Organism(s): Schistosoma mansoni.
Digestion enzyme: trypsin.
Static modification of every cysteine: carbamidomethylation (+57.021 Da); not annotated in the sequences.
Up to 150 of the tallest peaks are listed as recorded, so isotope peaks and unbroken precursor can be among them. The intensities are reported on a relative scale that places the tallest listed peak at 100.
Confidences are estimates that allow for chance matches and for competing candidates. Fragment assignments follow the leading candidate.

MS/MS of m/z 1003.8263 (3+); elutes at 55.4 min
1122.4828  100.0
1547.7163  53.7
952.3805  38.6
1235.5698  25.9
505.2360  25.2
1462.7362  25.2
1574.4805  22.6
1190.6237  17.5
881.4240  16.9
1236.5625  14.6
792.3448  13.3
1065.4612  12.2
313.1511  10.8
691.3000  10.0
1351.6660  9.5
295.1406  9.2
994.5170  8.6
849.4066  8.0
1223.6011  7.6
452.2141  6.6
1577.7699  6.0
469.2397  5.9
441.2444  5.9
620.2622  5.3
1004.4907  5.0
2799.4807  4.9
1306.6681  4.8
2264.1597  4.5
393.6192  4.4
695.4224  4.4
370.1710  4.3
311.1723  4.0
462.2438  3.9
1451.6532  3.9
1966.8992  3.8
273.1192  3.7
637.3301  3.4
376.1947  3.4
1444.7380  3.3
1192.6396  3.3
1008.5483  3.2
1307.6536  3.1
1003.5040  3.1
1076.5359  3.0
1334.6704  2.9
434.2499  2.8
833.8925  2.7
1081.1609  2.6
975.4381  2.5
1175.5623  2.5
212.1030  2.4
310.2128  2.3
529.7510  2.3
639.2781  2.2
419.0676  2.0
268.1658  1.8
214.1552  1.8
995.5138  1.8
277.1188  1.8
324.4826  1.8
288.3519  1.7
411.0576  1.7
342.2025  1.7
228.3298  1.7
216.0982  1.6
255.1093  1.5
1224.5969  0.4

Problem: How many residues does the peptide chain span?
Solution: Length: 29 residues.

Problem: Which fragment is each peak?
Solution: 212.1030 [NP internal]; 216.0982 [SQ internal]; 255.1093 [b3-H2O]; 268.1658 [GPL internal]; 273.1192 [b3]; 295.1406 [QPS-H2O internal]; 310.2128 [PVI internal]; 311.1723 [NPV internal]; 313.1511 [QPS internal]; 370.1710 [b4]; 376.1947 [y3]; 441.2444 [a5]; 452.2141 [b5-NH3]; 469.2397 [b5]; 505.2360 [y4]; 620.2622 [y5]; 691.3000 [y6]; 792.3448 [y7]; 952.3805 [y8]; 975.4381 [y18-NH3(2+)]; 1065.4612 [y9]; 1122.4828 [y10]; 1235.5698 [y11]; 1236.5625 [y11+i]; 1334.6704 [b14]; 1444.7380 [b15-H2O]; 1462.7362 [b15]; 1547.7163 [y14]; 1966.8992 [y18]

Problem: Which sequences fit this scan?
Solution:
1. ASNPVIGGPLHSGFQPSQIGLCTADENSR	0.99

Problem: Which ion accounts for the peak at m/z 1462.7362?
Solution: m/z 1462.7362 represents b15, namely the first 15 residues (ASNPVIGGPLHSGFQ), charge 1+.